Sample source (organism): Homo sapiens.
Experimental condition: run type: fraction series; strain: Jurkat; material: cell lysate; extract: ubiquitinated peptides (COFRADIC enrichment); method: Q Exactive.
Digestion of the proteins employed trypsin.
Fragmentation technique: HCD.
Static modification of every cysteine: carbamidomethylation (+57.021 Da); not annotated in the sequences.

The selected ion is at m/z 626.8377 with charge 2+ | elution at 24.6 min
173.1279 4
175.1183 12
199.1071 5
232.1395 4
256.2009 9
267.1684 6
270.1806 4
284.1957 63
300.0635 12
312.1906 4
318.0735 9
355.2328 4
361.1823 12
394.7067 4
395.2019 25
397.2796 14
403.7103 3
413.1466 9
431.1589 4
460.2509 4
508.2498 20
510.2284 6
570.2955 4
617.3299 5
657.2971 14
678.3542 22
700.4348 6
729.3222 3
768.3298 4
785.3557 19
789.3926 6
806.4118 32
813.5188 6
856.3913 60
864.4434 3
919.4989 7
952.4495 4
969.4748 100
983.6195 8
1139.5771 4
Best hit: LK(ac)LAQFDYGR - 60%; else (ac)-LKLAQFDYGR - 35%
These differ only in where the modification sits.
Measured neutral mass: 1251.661 Da
Fragment annotation (first sequence):
- y1, 175.1183
- y2, 232.1395
- a2, 256.2009
- b2-NH3, 267.1684
- b2, 284.1957
- int. K(ac)LA, 355.2328
- y3, 395.2019
- b3, 397.2796
- int. LAQF, 460.2509
- y4, 510.2284
- y9^2, 570.2955
- y5, 657.2971
- y6-NH3, 768.3298
- y6, 785.3557
- y7, 856.3913
- y8-NH3, 952.4495
- y8, 969.4748
- y9, 1139.5771